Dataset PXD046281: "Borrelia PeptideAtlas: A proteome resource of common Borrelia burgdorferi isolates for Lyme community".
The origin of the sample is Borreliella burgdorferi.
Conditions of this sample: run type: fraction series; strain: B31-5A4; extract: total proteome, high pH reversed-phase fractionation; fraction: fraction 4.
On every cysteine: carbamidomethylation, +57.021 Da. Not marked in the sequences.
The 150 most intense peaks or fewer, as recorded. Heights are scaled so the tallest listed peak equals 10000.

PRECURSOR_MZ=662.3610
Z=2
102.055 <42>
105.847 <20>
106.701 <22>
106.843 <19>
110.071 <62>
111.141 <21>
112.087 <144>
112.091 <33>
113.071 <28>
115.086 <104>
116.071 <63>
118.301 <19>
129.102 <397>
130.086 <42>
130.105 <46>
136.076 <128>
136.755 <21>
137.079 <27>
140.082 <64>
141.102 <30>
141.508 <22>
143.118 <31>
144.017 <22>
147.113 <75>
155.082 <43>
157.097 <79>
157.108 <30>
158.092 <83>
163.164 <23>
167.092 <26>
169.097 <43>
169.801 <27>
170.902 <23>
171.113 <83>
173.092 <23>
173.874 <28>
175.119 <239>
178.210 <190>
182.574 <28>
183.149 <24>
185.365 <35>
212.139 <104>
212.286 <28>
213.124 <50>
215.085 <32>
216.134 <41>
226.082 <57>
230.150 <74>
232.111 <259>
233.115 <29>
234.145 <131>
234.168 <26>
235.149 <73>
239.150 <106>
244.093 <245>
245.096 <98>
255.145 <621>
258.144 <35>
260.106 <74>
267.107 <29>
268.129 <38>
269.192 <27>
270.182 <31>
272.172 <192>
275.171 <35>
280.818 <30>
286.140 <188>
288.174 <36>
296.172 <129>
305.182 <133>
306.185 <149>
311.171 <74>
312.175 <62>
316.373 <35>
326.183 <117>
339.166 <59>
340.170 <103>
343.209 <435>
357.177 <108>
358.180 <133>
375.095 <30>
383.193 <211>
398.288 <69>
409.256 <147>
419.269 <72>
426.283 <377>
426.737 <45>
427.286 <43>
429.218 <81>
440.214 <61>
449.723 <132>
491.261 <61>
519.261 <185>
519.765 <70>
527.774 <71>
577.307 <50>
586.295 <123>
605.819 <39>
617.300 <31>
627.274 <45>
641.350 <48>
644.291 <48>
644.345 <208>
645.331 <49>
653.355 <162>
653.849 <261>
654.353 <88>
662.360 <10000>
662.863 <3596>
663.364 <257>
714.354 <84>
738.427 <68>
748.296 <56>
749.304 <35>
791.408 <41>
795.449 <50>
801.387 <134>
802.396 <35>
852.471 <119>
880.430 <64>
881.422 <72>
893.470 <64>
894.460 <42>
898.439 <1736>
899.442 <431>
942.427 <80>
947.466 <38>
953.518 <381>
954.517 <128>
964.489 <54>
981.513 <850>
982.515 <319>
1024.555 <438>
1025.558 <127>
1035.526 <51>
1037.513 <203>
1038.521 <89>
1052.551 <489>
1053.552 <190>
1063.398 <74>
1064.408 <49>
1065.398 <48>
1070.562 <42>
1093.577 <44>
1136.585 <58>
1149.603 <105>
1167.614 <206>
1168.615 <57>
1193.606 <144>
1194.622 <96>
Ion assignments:
175.119: y1+
272.172: y2+
343.209: y3+
738.427: y7+
795.449: y8+
286.140: b2+
586.295: b5+
981.513: b9+
491.261: b9++
1052.551: b10+
1149.603: b11+
157.108: y1-H2O+
158.092: y1-NH3+
255.145: y2-NH3+
326.183: y3-NH3+
268.129: b2-H2O+
964.489: b9-NH3+
1035.526: b10-NH3+
258.144: a2+
953.518: a9+
1024.555: a10+
653.355: parent-H2O++
653.849: parent-NH3++
662.360: parent++
112.087: immonium R-NH3
654.353: parent-NH3++ 13C
662.863: parent++ 13C
663.364: parent++ 13C2
954.517: a9+ 13C
982.515: b9+ 13C
1025.558: a10+ 13C
1053.552: b10+ 13C
Candidate: (ac)-N(deam)KSRGPAVQAPR
Certainty: 99%
Modified residues: acetylation on the N-terminus and deamidation on N1
Mass error: +1.5 ppm
Order taken from the database: N1-K2, S3-R4, P6-Q9